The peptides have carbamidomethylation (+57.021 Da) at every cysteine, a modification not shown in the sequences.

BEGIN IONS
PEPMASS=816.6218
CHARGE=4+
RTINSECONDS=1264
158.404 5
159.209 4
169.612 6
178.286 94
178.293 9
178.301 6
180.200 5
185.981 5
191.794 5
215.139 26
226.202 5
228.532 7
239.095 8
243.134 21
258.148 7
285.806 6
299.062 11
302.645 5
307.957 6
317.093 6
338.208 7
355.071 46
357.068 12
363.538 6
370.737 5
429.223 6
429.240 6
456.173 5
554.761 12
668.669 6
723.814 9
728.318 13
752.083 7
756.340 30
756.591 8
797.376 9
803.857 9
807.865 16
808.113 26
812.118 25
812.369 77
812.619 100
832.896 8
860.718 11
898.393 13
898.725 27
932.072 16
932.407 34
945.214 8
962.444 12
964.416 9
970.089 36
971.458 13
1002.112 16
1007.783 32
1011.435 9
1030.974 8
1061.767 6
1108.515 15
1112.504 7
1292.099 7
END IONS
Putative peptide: EILNTDSMHYHGSNAGNGGTVHSDEIASHGR - strong, 90%
Mods: none; Elemental formula: C133H203N45O50S; Matched intensity: 52%; Taxon: Escherichia coli; Neutral mass: 3262.458 Da
Assignments: 215.14 a2; 243.13 b2; 258.15 GTV internal; 338.21 b3-H2O; 554.76 y10^2; 756.34 b7-NH3; 797.38 y16^2; 812.12 precursor-H2O^4; 812.37 precursor-NH3^4; 812.62 precursor-NH3^4 iso1; 832.90 y17^2; 898.39 y26^3; 898.73 y26^3 iso1; 932.07 y27^3; 932.41 y27^3 iso1; 970.09 y28^3; 971.46 y9; 1007.78 y29^3; 1108.52 y10

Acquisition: Sampled organism(s): Escherichia coli. Sample conditions: fraction: peptide SEC fraction 7. Protease used: trypsin. Instrument used: Orbitrap Fusion Lumos. Fragmentation used: HCD.